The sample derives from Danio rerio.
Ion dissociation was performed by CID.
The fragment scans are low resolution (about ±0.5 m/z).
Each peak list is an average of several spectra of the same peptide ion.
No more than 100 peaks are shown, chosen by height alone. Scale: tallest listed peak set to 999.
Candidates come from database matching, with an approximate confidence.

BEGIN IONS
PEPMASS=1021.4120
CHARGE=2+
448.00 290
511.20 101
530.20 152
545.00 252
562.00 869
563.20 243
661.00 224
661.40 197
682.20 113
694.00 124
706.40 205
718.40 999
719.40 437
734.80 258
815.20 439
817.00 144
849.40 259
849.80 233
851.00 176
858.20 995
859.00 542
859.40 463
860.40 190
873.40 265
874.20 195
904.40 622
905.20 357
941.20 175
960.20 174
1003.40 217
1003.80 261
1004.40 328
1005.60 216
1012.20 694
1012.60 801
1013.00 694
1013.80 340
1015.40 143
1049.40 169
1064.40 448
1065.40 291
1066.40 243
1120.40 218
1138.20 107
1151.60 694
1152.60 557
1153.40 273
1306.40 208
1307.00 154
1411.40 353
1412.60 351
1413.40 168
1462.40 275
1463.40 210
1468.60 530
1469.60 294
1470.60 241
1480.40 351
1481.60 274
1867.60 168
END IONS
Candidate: YYSC[Carbamidomethyl]GPYSC[Carbamidomethyl]WGVNSADR - 0.99
Elemental formula: C88H120N24O29S2
Calculated mass: 2040.8094 Da
Share of listed intensity explained: 61%
Cleavages seen: 12 of 16
Order not shown by the fragments: P6-Y7, S14-D16
Marked peaks: y4+ (448.00), y5+ (562.00), y6+ (661.40), y12++ (706.40), y7+ (718.40), y7+ isotope (719.40), y13++ (734.80), y14++ (815.20), y15-H2O++ (849.40), y15++ (858.20), b7-H2O+ (873.40), y8+ (904.40), b8-H2O+ (960.20), precursor-H2O++ (1012.60), y9+ (1064.40), y9+ isotope (1065.40), b9-H2O+ (1120.40), b9+ (1138.20), y10+ (1151.60), y10+ isotope (1152.60), b10-H2O+ (1306.40), y12+ (1411.40), y12+ isotope (1412.60), b12-H2O+ (1462.40), b12-H2O+ isotope (1463.40), y13+ (1468.60), y13+ isotope (1469.60), b12+ (1480.40), b12+ isotope (1481.60), b16+ (1867.60)